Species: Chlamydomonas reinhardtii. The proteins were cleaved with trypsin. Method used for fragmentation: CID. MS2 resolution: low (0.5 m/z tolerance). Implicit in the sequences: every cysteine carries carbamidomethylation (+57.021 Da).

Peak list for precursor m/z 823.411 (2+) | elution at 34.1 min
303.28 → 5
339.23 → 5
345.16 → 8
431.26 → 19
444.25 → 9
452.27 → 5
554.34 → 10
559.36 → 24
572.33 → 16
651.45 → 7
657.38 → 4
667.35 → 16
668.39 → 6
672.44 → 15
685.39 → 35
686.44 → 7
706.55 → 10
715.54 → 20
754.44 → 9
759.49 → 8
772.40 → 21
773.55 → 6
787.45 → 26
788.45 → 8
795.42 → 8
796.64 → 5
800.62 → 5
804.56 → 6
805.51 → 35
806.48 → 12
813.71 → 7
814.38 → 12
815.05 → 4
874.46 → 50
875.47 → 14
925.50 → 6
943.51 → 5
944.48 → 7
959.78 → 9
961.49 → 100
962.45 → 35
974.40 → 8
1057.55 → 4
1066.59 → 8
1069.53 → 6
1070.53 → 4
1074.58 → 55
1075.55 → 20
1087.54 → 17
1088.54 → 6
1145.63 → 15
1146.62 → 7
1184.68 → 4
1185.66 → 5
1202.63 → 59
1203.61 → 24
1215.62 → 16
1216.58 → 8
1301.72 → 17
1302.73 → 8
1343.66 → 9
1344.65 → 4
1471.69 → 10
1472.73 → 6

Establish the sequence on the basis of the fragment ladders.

The neutral mass is 1644.807 Da for the 2+ precursor at m/z 823.411.

y series read C-terminus first; origin at water plus a proton (19.018):
y2 303.28: +284.26 = possibly F + H, or H + M(+15.99), or K/Q + R
y3 431.26: +127.98 = K/Q
y4 559.36: +128.10 = K/Q
y5 672.44: +113.08 = L/I
y6 787.45: +115.01 = D
y7 874.46: +87.01 = S
y8 961.49: +87.03 = S
y9 1074.58: +113.09 = L/I
y10 1145.63: +71.05 = A
y11 1202.63: +57.00 = G
y12 1301.72: +99.09 = V
End of the y ladder to MH+: 344.09 = a gap that this step does not resolve

The b ions, taken from the N-terminus, build up from a proton (1.007):
b? 345.16: +344.15 = a gap that this step does not resolve
b? 444.25: +99.09 = V
b? 572.33: +128.08 = possibly K/Q, or A + G
b? 685.39: +113.06 = L/I
b? 772.40: +87.01 = S
b? 974.40: +202.00 = possibly A + M, or D + S, or T + T
b? 1087.54: +113.14 = L/I
b? 1215.62: +128.08 = K/Q
b? 1343.66: +128.04 = K/Q
b? 1471.69: +128.03 = K/Q
Taking water and the last b ion from MH+ leaves 156.11 = R

Partial sequence: [344.15 Da]VGALSSDL(K/Q)(K/Q)(K/Q)R. L is written for L/I.

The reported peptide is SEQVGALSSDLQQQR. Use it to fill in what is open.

Gap 344.15 -> SEQ (344.133)
The whole peptide comes to 1644.807 Da, against 1644.807 measured.

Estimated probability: 99%
Matched peaks:
303.28,y2
345.16,b3
431.26,y3
444.25,b4
554.34,b6-H2O
559.36,y4
572.33,b6
651.45,y12++
657.38,a7
667.35,b7-H2O
672.44,y5
685.39,b7
686.44,b7 13C
706.55,y13-H2O++
715.54,y13++
754.44,b8-H2O
772.40,b8
773.55,b8 13C
787.45,y6
788.45,y6 13C
814.38,prec-H2O++
874.46,y7
875.47,y7 13C
943.51,y8-H2O
944.48,y8-NH3
961.49,y8
962.45,y8 13C
974.40,b10
1057.55,y9-NH3
1069.53,b11-H2O
1074.58,y9
1075.55,y9 13C
1087.54,b11
1088.54,b11 13C
1145.63,y10
1146.62,y10 13C
1184.68,y11-H2O
1185.66,y11-NH3
1202.63,y11
1203.61,y11 13C
1215.62,b12
1216.58,b12 13C
1301.72,y12
1302.73,y12 13C
1343.66,b13
1344.65,b13 13C
1471.69,b14
1472.73,b14 13C